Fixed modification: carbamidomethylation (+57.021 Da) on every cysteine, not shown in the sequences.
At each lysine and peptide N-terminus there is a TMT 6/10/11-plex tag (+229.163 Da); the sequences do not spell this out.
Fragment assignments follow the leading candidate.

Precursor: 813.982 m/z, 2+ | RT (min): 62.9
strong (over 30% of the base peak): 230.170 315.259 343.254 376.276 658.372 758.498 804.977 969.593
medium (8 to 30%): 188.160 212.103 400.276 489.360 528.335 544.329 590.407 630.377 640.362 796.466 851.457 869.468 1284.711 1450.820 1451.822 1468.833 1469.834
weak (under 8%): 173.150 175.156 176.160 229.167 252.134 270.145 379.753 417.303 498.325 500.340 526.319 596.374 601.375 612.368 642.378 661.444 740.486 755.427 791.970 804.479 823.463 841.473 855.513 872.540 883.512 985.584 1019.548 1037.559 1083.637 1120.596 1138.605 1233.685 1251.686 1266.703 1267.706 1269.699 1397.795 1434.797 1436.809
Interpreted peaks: -
Sequence: unknown
Observed mass: 1625.949 Da

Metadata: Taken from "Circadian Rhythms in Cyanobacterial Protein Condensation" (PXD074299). In terms of species, the sample is from Synechococcus elongatus PCC 7942 = FACHB-805. The sample: strain: PCC 7942; time: dusk; extract: soluble supernatant fraction. Peptides were generated by digestion with trypsin. Fragmentation was carried out by HCD, with Orbitrap Fusion Lumos as the instrument.